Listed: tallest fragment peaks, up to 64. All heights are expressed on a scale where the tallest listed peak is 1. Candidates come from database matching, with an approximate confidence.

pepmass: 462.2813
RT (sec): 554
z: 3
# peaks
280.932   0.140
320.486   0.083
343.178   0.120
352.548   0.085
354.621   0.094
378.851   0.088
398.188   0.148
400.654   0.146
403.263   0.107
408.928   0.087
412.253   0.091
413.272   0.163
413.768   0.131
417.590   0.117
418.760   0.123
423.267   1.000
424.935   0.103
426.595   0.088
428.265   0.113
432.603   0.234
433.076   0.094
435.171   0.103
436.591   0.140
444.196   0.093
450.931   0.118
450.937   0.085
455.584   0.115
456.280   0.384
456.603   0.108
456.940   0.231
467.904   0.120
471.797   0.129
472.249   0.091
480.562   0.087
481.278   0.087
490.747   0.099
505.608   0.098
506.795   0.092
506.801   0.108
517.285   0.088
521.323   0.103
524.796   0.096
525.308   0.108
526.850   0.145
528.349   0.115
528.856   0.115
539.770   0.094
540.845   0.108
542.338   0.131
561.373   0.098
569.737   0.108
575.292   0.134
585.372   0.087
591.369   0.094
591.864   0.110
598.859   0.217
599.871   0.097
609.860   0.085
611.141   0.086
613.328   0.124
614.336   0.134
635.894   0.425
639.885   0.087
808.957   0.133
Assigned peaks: 423.267 = y8^2+ | 471.797 = y9^2+ +P | 521.323 = y10^2+ +V | 585.372 = y11^2+ +K | 635.894 = y12^2+ +T | 506.801 = b9^2+ | 598.859 = b11^2+ +AL | 639.885 = b12-17^2+ | 456.280 = precursor-18^3+ | 456.603 = precursor-17^3+
Call: NTKVPRSTKALVA
Estimated confidence: very high
Modified residues: none | Elemental formula: C60H109N19O18 | Mass error: +1.6 ppm | Bonds covered: 7 of 12 | Source protein: Mevalonate kinase (Mvk, Q9R008) | Species: Mus musculus

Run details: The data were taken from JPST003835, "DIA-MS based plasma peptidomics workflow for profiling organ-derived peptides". The sample originates from Mus musculus. Sample conditions: material: cerebellum; extract: endogenous peptide extract. Was there a digestion step? No, the peptides were measured without protease treatment. The instrument was timsTOF HT.